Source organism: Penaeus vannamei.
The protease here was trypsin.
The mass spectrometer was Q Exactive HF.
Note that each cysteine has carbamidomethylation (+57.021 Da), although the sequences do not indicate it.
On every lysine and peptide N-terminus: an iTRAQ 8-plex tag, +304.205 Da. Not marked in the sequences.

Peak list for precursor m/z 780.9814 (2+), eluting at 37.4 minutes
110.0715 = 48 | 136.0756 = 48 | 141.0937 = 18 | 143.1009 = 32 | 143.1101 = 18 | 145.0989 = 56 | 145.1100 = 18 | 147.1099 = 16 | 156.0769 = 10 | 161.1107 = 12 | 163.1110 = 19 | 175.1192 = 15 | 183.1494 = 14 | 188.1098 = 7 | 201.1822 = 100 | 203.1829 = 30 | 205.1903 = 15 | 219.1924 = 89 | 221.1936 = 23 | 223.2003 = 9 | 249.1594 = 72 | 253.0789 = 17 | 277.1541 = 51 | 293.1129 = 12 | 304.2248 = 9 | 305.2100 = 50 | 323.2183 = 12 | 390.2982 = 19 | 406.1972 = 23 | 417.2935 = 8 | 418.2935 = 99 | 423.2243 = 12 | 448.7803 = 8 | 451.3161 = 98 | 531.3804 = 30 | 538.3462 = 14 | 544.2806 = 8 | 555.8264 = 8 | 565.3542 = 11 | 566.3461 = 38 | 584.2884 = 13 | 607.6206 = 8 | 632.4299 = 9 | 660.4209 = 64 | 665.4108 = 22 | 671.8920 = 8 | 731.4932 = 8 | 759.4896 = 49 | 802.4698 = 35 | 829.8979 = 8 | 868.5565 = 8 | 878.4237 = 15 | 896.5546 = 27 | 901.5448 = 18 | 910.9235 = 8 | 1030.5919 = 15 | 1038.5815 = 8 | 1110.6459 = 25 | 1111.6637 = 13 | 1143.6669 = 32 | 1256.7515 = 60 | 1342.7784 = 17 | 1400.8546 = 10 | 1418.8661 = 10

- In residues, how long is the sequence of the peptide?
  8 residues long.

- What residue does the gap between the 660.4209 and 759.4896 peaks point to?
  The spacing comes out at 99.0687. That corresponds to valine (V), residue mass 99.0684.

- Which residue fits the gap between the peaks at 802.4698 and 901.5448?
  They sit 99.0750 apart, and that matches valine (V) (residue mass 99.0684).

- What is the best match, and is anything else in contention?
  ILEVHVDK (very high, 99%)

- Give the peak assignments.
  110.07: imm H | 305.21: intact tag | 390.30: a(1) | 418.29: b(1) | 448.78: b(5)++ | 451.32: y(1) | 531.38: b(2) | 555.83: b(7)++ | 566.35: y(2) | 632.43: a(3) | 660.42: b(3) | 665.41: y(3) | 731.49: a(4) | 759.49: b(4) | 802.47: y(4) | 868.56: a(5) | 896.55: b(5) | 901.54: y(5) | 1030.59: y(6) | 1110.65: b(7) | 1143.67: y(7)

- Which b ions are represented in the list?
  b1, b2, b3, b4, b5 and b7.